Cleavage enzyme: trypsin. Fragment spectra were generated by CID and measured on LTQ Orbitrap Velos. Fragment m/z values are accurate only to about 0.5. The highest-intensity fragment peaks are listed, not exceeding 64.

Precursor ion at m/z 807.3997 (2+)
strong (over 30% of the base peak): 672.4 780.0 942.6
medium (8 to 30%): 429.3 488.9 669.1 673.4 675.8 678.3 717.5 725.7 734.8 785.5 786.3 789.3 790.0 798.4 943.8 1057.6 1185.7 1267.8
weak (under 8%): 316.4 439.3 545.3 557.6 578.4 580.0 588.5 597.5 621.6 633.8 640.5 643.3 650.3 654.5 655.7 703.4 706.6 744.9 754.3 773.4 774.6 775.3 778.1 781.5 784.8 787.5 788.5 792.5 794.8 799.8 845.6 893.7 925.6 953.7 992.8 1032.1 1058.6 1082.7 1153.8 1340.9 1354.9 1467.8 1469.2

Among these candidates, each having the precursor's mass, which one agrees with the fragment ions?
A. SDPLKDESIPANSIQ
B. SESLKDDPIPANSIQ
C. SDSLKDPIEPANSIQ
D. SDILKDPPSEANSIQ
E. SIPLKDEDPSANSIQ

Answer D: SDILKDPPSEANSIQ. Matches among the b and y ions: 9 for A, 10 for B, 8 for C, 18 for D and 8 for E.

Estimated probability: 99%
What each peak is: 845.6 = y8, 942.6 = y9, 1057.6 = y10, 1185.7 = y11, 706.6 = y13(2+), 316.4 = b3, 429.3 = b4, 557.6 = b5, 672.4 = b6, 953.7 = b9, 1082.7 = b10, 1153.8 = b11, 1267.8 = b12, 1354.9 = b13, 678.3 = b13(2+), 1467.8 = b14, 734.8 = b14(2+), 643.3 = y6-H2O, 654.5 = b6-H2O, 669.1 = b13-H2O(2+), 798.4 = precursor-H2O(2+), 673.4 = b6 isotope, 1058.6 = y10 isotope